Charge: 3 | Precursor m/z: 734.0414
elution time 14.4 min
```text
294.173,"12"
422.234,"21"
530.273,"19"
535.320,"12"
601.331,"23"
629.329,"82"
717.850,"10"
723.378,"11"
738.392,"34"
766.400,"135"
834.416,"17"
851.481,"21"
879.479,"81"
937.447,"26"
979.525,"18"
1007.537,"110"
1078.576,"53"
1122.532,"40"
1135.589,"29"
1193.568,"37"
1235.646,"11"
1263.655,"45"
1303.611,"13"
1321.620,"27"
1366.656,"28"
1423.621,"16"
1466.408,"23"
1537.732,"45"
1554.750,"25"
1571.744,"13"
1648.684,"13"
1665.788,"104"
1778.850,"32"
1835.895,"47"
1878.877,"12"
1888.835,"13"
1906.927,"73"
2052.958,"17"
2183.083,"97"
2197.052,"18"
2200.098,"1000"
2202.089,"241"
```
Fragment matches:
422.234	y4
530.273	b4
535.320	y5
629.329	b5
717.850	y14 2+
766.400	b6
851.481	a7
879.479	b7
937.447	y9
1007.537	b8
1078.576	b9
1122.532	y11
1135.589	b10
1193.568	y12
1263.655	b11
1321.620	y13
1366.656	b12
1537.732	b14
1554.750	y15-NH3
1571.744	y15
1665.788	b15
1778.850	b16
1835.895	b17
1906.927	b18
2200.098	prec
Rank 1: MREIVHIQAGQCGNQIGAKF
ID confidence: 50%
Also possible: MREIVHLQAGQCGNQIGAKF (prob. 50%)
The I/L forms fit the peaks equally well.
Precursor neutral mass: 2199.102 Da

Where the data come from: The biological source of the sample is Mus musculus. Dialysate: collected in capillaries, C18 ZipTip cleanup. Tissue: three-step extraction (water, acidified acetone, 0.25% formic acid). nanoElute C18 column (75 µm x 150 mm), 0.1% formic acid/acetonitrile gradient, timsTOF Pro, DDA-PASEF or PRM-PASEF. Take into account that no protease digestion was applied to these peptides. Instrument used: timsTOF Pro.